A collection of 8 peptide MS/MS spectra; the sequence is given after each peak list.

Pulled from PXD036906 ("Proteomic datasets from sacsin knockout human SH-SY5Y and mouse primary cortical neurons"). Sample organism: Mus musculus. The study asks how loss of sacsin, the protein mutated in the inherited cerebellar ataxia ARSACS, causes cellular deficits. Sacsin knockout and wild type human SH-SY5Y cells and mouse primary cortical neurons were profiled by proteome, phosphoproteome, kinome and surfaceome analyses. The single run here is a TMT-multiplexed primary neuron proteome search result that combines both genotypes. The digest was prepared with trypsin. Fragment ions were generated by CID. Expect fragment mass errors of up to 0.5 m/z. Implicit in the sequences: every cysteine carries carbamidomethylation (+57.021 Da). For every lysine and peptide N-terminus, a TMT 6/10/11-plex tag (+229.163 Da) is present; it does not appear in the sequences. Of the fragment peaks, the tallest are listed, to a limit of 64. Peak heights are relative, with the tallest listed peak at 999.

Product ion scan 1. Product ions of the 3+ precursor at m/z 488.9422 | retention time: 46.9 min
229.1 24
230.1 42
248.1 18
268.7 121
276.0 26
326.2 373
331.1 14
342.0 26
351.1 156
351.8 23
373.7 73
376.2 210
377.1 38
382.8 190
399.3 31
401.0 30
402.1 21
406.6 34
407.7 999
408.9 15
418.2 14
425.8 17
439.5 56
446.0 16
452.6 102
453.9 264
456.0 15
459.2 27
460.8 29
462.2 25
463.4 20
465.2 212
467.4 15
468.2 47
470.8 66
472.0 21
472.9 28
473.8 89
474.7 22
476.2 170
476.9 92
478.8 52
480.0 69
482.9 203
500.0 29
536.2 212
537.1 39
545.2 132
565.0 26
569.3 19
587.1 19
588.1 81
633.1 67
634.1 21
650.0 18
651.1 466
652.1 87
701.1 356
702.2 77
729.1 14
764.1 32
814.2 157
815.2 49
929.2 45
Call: TEQLLDCK [0.99]
Molecular formula: C57[13C]8H111N13[15N]2O20S | Precursor mass error: -0.8 ppm | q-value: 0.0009 | Organism: Mus musculus
Annotated peaks:
229.1 24 ?
230.1 42 ?
248.1 18 ?
268.7 121 y2(2+)
276.0 26 ?
326.2 373 y3(2+)
331.1 14 ?
342.0 26 ?
351.1 156 b4(2+)
351.8 23 ?
373.7 73 ?
376.2 210 y1
377.1 38 y1 13C
382.8 190 y4(2+)
399.3 31 ?
401.0 30 ?
402.1 21 ?
406.6 34 ?
407.7 999 b5(2+)
408.9 15 ?
418.2 14 ?
425.8 17 ?
439.5 56 ?
446.0 16 ?
452.6 102 ?
453.9 264 ?
456.0 15 ?
459.2 27 ?
460.8 29 ?
462.2 25 ?
463.4 20 ?
465.2 212 b6(2+)
467.4 15 ?
468.2 47 ?
470.8 66 ?
472.0 21 ?
472.9 28 ?
473.8 89 ?
474.7 22 ?
476.2 170 ?
476.9 92 ?
478.8 52 ?
480.0 69 ?
482.9 203 p-18(3+)
500.0 29 ?
536.2 212 y2
537.1 39 y2 13C
545.2 132 b7(2+)
565.0 26 ?
569.3 19 ?
587.1 19 ?
588.1 81 b3
633.1 67 y3-18
634.1 21 ?
650.0 18 ?
651.1 466 y3
652.1 87 y3 13C
701.1 356 b4
702.2 77 b4 13C
729.1 14 ?
764.1 32 y4
814.2 157 b5
815.2 49 b5 13C
929.2 45 b6

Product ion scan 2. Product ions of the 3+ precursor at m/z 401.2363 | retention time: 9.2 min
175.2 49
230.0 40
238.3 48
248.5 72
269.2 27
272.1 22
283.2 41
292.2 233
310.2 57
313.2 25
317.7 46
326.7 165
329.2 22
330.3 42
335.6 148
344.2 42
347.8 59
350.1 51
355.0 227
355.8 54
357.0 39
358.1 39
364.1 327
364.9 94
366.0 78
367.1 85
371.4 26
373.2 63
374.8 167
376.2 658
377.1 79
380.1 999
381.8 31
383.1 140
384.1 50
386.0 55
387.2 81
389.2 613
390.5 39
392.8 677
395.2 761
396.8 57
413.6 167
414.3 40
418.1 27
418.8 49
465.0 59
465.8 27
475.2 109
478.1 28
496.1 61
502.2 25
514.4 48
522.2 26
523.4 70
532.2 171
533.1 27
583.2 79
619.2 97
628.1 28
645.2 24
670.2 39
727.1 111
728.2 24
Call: HESSGVK [0.99]
Molecular formula: C46[13C]8H90N12[15N]2O16 | Precursor mass error: +0.2 ppm | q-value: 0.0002 | Organism: Mus musculus
Annotated peaks:
175.2 49 ?
230.0 40 ?
238.3 48 ?
248.5 72 ?
269.2 27 ?
272.1 22 ?
283.2 41 ?
292.2 233 b3(2+)
310.2 57 ?
313.2 25 ?
317.7 46 ?
326.7 165 b4-18(2+)
329.2 22 ?
330.3 42 ?
335.6 148 b4(2+)
344.2 42 ?
347.8 59 ?
350.1 51 ?
355.0 227 b5-18(2+)
355.8 54 ?
357.0 39 ?
358.1 39 ?
364.1 327 b5(2+)
364.9 94 ?
366.0 78 ?
367.1 85 b1
371.4 26 ?
373.2 63 ?
374.8 167 ?
376.2 658 y1
377.1 79 y1 13C
380.1 999 ?
381.8 31 ?
383.1 140 ?
384.1 50 ?
386.0 55 ?
387.2 81 ?
389.2 613 ?
390.5 39 ?
392.8 677 ?
395.2 761 p-18(3+)
396.8 57 ?
413.6 167 b6(2+)
414.3 40 ?
418.1 27 ?
418.8 49 ?
465.0 59 ?
465.8 27 ?
475.2 109 y2
478.1 28 ?
496.1 61 b2
502.2 25 ?
514.4 48 ?
522.2 26 ?
523.4 70 ?
532.2 171 y3
533.1 27 y3 13C
583.2 79 b3
619.2 97 y4
628.1 28 ?
645.2 24 ?
670.2 39 b4
727.1 111 b5
728.2 24 b5 13C

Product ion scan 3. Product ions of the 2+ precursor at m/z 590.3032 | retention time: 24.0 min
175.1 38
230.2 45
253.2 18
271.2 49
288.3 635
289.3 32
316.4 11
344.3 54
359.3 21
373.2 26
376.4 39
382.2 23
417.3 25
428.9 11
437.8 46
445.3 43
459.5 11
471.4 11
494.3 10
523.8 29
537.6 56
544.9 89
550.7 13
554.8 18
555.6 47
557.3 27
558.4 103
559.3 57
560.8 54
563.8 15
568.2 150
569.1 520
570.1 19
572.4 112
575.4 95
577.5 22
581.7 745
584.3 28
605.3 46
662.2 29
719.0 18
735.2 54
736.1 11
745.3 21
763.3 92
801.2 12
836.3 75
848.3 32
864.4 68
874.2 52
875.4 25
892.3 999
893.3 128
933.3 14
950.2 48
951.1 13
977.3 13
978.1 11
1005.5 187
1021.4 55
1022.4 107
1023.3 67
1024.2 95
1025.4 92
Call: NTCGTELR [0.99]
Molecular formula: C44[13C]4H83N14[15N]O17S | Precursor mass error: +0.2 ppm | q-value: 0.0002 | Organism: Mus musculus
Annotated peaks:
175.1 38 y1
230.2 45 ?
253.2 18 ?
271.2 49 y2-17
288.3 635 y2
289.3 32 ?
316.4 11 ?
344.3 54 b1
359.3 21 ?
373.2 26 ?
376.4 39 ?
382.2 23 ?
417.3 25 ?
428.9 11 ?
437.8 46 ?
445.3 43 b2
459.5 11 ?
471.4 11 ?
494.3 10 ?
523.8 29 ?
537.6 56 ?
544.9 89 ?
550.7 13 ?
554.8 18 ?
555.6 47 ?
557.3 27 y5-18
558.4 103 y5-17
559.3 57 ?
560.8 54 ?
563.8 15 ?
568.2 150 ?
569.1 520 ?
570.1 19 ?
572.4 112 ?
575.4 95 y5
577.5 22 ?
581.7 745 p-18(2+)
584.3 28 ?
605.3 46 b3
662.2 29 b4
719.0 18 ?
735.2 54 ?
736.1 11 ?
745.3 21 b5-18
763.3 92 b5
801.2 12 ?
836.3 75 y7
848.3 32 ?
864.4 68 a6
874.2 52 b6-18
875.4 25 ?
892.3 999 b6
893.3 128 b6 13C
933.3 14 ?
950.2 48 ?
951.1 13 ?
977.3 13 ?
978.1 11 ?
1005.5 187 b7
1021.4 55 ?
1022.4 107 ?
1023.3 67 ?
1024.2 95 ?
1025.4 92 ?

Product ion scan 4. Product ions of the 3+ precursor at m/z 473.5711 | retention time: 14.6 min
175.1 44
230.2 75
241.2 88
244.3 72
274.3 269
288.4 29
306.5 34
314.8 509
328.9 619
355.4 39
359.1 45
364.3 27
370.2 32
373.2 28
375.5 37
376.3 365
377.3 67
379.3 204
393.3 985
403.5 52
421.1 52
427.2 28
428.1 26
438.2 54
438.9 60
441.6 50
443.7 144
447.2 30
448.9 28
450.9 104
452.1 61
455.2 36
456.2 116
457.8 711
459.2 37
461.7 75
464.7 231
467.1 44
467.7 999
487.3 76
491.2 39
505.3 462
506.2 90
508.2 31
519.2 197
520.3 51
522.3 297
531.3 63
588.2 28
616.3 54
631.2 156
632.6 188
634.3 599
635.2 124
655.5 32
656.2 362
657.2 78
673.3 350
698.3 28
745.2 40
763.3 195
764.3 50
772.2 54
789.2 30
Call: CEHEEEK [0.99]
Molecular formula: C53[13C]8H97N13[15N]2O21S | Precursor mass error: +0.1 ppm | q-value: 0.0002 | Organism: Mus musculus
Annotated peaks:
175.1 44 ?
230.2 75 ?
241.2 88 ?
244.3 72 ?
274.3 269 ?
288.4 29 ?
306.5 34 ?
314.8 509 ?
328.9 619 b3(2+)
355.4 39 ?
359.1 45 ?
364.3 27 ?
370.2 32 ?
373.2 28 ?
375.5 37 ?
376.3 365 y1
377.3 67 y1 13C
379.3 204 ?
393.3 985 b4(2+)
403.5 52 ?
421.1 52 ?
427.2 28 ?
428.1 26 ?
438.2 54 ?
438.9 60 ?
441.6 50 ?
443.7 144 ?
447.2 30 ?
448.9 28 ?
450.9 104 y5(2+)
452.1 61 ?
455.2 36 ?
456.2 116 ?
457.8 711 b5(2+)
459.2 37 ?
461.7 75 ?
464.7 231 ?
467.1 44 ?
467.7 999 p-18(3+)
487.3 76 ?
491.2 39 a2
505.3 462 y2
506.2 90 y2 13C
508.2 31 ?
519.2 197 b2
520.3 51 b2 13C
522.3 297 b6(2+)
531.3 63 ?
588.2 28 ?
616.3 54 y3-18
631.2 156 ?
632.6 188 ?
634.3 599 y3
635.2 124 y3 13C
655.5 32 ?
656.2 362 b3
657.2 78 b3 13C
673.3 350 ?
698.3 28 ?
745.2 40 ?
763.3 195 y4
764.3 50 y4 13C
772.2 54 ?
789.2 30 ?

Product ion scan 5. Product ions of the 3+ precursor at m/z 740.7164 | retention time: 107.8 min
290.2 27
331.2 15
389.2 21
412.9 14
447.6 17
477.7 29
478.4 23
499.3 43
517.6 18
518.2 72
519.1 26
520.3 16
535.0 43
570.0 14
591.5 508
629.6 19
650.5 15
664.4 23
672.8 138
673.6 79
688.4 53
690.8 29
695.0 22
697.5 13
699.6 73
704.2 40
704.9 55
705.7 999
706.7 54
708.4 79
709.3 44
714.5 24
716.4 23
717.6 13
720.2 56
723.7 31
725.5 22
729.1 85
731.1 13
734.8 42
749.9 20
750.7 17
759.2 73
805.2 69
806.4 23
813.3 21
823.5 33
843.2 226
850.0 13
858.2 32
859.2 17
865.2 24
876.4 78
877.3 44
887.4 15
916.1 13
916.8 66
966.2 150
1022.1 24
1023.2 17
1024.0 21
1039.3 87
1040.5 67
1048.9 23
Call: TPAPVQMNLYATWEVDR [0.90]
Molecular formula: C97[13C]4H155N24[15N]O29S | Precursor mass error: +1.2 ppm | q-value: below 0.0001 | Organism: Mus musculus
Annotated peaks:
290.2 27 y2
331.2 15 b1
389.2 21 y3
412.9 14 ?
447.6 17 ?
477.7 29 ?
478.4 23 ?
499.3 43 b3
517.6 18 ?
518.2 72 y4
519.1 26 y4 13C
520.3 16 ?
535.0 43 ?
570.0 14 ?
591.5 508 b9(2+)
629.6 19 ?
650.5 15 ?
664.4 23 ?
672.8 138 b10(2+)
673.6 79 ?
688.4 53 ?
690.8 29 ?
695.0 22 ?
697.5 13 ?
699.6 73 ?
704.2 40 y5
704.9 55 ?
705.7 999 ?
706.7 54 ?
708.4 79 b11(2+)
709.3 44 ?
714.5 24 ?
716.4 23 ?
717.6 13 ?
720.2 56 ?
723.7 31 ?
725.5 22 ?
729.1 85 ?
731.1 13 ?
734.8 42 ?
749.9 20 ?
750.7 17 ?
759.2 73 ?
805.2 69 ?
806.4 23 ?
813.3 21 ?
823.5 33 b6
843.2 226 b13-18(2+)
850.0 13 ?
858.2 32 ?
859.2 17 ?
865.2 24 ?
876.4 78 y7
877.3 44 y7 13C
887.4 15 ?
916.1 13 ?
916.8 66 ?
966.2 150 b15(2+)
1022.1 24 ?
1023.2 17 ?
1024.0 21 ?
1039.3 87 y8
1040.5 67 y8 13C
1048.9 23 ?

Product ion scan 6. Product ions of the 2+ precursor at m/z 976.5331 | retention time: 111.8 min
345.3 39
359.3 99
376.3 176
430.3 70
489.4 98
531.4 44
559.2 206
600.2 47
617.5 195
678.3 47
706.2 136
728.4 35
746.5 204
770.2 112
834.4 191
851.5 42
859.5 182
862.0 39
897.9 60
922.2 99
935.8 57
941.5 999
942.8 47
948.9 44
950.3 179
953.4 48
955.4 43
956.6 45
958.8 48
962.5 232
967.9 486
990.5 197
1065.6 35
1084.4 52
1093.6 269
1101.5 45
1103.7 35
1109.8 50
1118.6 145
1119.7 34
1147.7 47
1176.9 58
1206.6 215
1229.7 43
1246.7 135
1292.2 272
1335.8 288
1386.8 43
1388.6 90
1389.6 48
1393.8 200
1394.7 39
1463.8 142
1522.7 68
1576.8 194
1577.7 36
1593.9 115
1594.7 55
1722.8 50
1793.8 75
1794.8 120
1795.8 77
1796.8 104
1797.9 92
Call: EAEFQQMLEQLK [0.99]
Molecular formula: C81[13C]8H144N18[15N]2O26S | Precursor mass error: +1.3 ppm | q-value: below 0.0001
Annotated peaks:
345.3 39 ?
359.3 99 b1
376.3 176 y1
430.3 70 b2
489.4 98 y2
531.4 44 a3
559.2 206 b3
600.2 47 ?
617.5 195 y3
678.3 47 a4
706.2 136 b4
728.4 35 y4-18
746.5 204 y4
770.2 112 ?
834.4 191 b5
851.5 42 ?
859.5 182 y5
862.0 39 ?
897.9 60 ?
922.2 99 ?
935.8 57 ?
941.5 999 ?
942.8 47 ?
948.9 44 ?
950.3 179 ?
953.4 48 ?
955.4 43 ?
956.6 45 ?
958.8 48 ?
962.5 232 b6
967.9 486 p-18(2+)
990.5 197 y6
1065.6 35 a7
1084.4 52 ?
1093.6 269 b7
1101.5 45 ?
1103.7 35 ?
1109.8 50 ?
1118.6 145 y7
1119.7 34 y7 13C
1147.7 47 ?
1176.9 58 ?
1206.6 215 b8
1229.7 43 y8-17
1246.7 135 y8
1292.2 272 ?
1335.8 288 b9
1386.8 43 ?
1388.6 90 ?
1389.6 48 ?
1393.8 200 y9
1394.7 39 y9 13C
1463.8 142 b10
1522.7 68 y10
1576.8 194 b11
1577.7 36 b11 13C
1593.9 115 y11
1594.7 55 y11 13C
1722.8 50 ?
1793.8 75 ?
1794.8 120 ?
1795.8 77 ?
1796.8 104 ?
1797.9 92 ?

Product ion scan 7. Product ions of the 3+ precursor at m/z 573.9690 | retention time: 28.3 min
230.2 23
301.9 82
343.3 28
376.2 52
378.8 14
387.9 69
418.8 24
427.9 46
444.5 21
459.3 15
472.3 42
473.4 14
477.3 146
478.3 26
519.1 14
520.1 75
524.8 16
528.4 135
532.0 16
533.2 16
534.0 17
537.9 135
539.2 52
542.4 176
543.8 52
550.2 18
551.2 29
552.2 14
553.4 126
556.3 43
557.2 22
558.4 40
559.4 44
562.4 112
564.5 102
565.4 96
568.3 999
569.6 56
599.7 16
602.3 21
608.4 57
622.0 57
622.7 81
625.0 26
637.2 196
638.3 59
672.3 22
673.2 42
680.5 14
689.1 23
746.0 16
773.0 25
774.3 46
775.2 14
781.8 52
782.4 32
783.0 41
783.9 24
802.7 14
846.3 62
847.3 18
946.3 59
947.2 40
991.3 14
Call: IEVTCNHCTK [0.99]
Molecular formula: C66[13C]8H124N18[15N]2O22S2 | Precursor mass error: +0.1 ppm | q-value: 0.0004
Annotated peaks:
230.2 23 ?
301.9 82 ?
343.3 28 b1
376.2 52 y1
378.8 14 ?
387.9 69 ?
418.8 24 ?
427.9 46 ?
444.5 21 y5(2+)
459.3 15 ?
472.3 42 b2
473.4 14 b2 13C
477.3 146 y2
478.3 26 y2 13C
519.1 14 ?
520.1 75 ?
524.8 16 ?
528.4 135 ?
532.0 16 ?
533.2 16 ?
534.0 17 ?
537.9 135 ?
539.2 52 ?
542.4 176 b7(2+)
543.8 52 ?
550.2 18 ?
551.2 29 ?
552.2 14 ?
553.4 126 b3-18
556.3 43 ?
557.2 22 ?
558.4 40 ?
559.4 44 ?
562.4 112 ?
564.5 102 ?
565.4 96 ?
568.3 999 ?
569.6 56 ?
599.7 16 ?
602.3 21 ?
608.4 57 ?
622.0 57 ?
622.7 81 b8(2+)
625.0 26 ?
637.2 196 y3
638.3 59 y3 13C
672.3 22 b4
673.2 42 ?
680.5 14 ?
689.1 23 y9(2+)
746.0 16 ?
773.0 25 ?
774.3 46 y4
775.2 14 y4 13C
781.8 52 ?
782.4 32 ?
783.0 41 ?
783.9 24 ?
802.7 14 ?
846.3 62 ?
847.3 18 ?
946.3 59 b6
947.2 40 b6 13C
991.3 14 ?

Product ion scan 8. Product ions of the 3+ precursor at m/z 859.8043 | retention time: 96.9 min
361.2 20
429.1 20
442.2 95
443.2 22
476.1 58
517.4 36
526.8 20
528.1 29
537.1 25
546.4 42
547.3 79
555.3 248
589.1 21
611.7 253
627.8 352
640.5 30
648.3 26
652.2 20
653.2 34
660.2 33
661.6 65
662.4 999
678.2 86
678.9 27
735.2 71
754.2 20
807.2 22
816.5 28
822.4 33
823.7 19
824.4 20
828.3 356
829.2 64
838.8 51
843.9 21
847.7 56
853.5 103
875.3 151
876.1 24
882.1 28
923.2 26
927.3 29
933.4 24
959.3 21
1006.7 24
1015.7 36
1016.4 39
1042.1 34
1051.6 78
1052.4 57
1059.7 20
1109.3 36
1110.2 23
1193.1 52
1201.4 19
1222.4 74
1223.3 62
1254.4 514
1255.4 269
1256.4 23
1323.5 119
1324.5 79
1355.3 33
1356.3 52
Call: VLPPVSTEGLTPDDVPALADSVR [0.99]
Molecular formula: C111[13C]4H190N27[15N]O38 | Precursor mass error: +0.4 ppm | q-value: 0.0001 | Organism: Mus musculus
Annotated peaks:
361.2 20 y3
429.1 20 ?
442.2 95 b2
443.2 22 b2 13C
476.1 58 y4
517.4 36 ?
526.8 20 ?
528.1 29 ?
537.1 25 ?
546.4 42 ?
547.3 79 y5
555.3 248 b9(2+)
589.1 21 ?
611.7 253 b10(2+)
627.8 352 y12(2+)
640.5 30 ?
648.3 26 ?
652.2 20 ?
653.2 34 ?
660.2 33 y6
661.6 65 ?
662.4 999 b11(2+)
678.2 86 y13(2+)
678.9 27 ?
735.2 71 b5
754.2 20 ?
807.2 22 ?
816.5 28 ?
822.4 33 b6
823.7 19 ?
824.4 20 ?
828.3 356 y8
829.2 64 y8 13C
838.8 51 ?
843.9 21 ?
847.7 56 ?
853.5 103 p-18(3+)
875.3 151 b15(2+)
876.1 24 ?
882.1 28 ?
923.2 26 ?
927.3 29 y9
933.4 24 ?
959.3 21 b17(2+)
1006.7 24 ?
1015.7 36 ?
1016.4 39 ?
1042.1 34 ?
1051.6 78 b19(2+)
1052.4 57 ?
1059.7 20 ?
1109.3 36 ?
1110.2 23 ?
1193.1 52 ?
1201.4 19 ?
1222.4 74 b10
1223.3 62 b10 13C
1254.4 514 y12
1255.4 269 y12 13C
1256.4 23 ?
1323.5 119 b11
1324.5 79 b11 13C
1355.3 33 ?
1356.3 52 ?